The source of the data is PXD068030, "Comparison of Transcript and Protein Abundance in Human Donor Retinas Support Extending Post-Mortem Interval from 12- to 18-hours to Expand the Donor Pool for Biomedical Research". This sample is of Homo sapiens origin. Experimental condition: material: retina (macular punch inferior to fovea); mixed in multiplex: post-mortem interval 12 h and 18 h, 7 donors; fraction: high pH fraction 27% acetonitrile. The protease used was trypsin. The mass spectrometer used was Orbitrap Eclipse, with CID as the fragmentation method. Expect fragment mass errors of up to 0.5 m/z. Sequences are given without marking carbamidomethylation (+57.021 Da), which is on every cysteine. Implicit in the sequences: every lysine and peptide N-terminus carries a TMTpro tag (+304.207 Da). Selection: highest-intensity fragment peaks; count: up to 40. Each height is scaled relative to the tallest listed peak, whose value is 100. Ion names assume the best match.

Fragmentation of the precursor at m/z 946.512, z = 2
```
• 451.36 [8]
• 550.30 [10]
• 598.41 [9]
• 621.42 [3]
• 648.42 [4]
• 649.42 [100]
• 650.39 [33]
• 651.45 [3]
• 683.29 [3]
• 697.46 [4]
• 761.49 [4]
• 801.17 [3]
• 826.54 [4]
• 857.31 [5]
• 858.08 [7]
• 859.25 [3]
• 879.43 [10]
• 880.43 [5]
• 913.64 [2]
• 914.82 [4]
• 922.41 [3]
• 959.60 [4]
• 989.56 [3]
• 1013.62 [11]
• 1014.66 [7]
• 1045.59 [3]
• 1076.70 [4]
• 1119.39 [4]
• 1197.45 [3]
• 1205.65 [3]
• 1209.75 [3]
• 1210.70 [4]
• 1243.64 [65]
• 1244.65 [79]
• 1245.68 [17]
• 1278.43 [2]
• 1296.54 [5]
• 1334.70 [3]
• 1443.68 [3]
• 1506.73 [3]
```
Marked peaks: {"a2+": 451.36, "b3+": 550.30, "a4+": 621.42, "b4+": 649.42, "b4+ M+1": 650.39, "y5+": 683.29, "y7+": 879.43, "y7+ M+1": 880.43, "b8+": 1013.62, "b8+ M+1": 1014.66, "b10+": 1209.75, "y11+": 1243.64}
Proposed peptide: SSAVPPGLPVYLDLC
Chance of being right: 0.65